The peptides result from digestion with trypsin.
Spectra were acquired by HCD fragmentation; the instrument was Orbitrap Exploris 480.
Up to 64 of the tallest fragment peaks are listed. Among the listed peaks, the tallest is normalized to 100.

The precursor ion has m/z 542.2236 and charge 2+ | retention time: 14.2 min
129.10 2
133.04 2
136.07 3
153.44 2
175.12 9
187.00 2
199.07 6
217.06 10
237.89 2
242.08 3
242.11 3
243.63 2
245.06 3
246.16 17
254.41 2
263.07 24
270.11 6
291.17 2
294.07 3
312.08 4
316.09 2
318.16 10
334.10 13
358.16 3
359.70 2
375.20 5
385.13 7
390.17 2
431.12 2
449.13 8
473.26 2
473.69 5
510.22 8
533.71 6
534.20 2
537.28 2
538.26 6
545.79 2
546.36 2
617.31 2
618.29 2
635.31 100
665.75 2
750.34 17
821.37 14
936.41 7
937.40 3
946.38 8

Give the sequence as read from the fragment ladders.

For precursor m/z 542.2236 and charge 2+: neutral mass 1082.433 Da.

For the y series, read from the C-terminus and start from water plus a proton (19.018):
y1 175.12: +156.10 = R
y2 246.16: +71.04 = A
y3 375.20: +129.04 = E
y4 538.26: +163.06 = Y
y5 635.31: +97.05 = P
y6 750.34: +115.03 = D
y7 821.37: +71.03 = A
y8 936.41: +115.04 = D
MH+ - last y ion: 147.03 = M(+15.99)

b ladder, read from the N-terminal end, beginning with a proton (1.007):
b2 263.07: +262.06 = possibly D + M(+15.99), or M + M
b3 334.10: +71.03 = A
b4 449.13: +115.03 = D

The match is the peptide M[+15.9949]DADPYEAR. Its calculated mass is 1082.434 Da.

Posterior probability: 0.99
Fragment annotation: y1 175.12; y2 246.16; y3 375.20; y4 538.26; y5 635.31; y5++ 318.16; y6 750.34; y7 821.37; y8 936.41; b2 263.07; b3 334.10; b4 449.13; y5-NH3 618.29; b2-CH4SO 199.07; b2-H2O 245.06; b3-CH4SO 270.11; b3-H2O 316.09; b4-CH4SO 385.13; b4-H2O 431.12; prec-CH4SO++ 510.22; prec-NH3++ 533.71; imm Y 136.07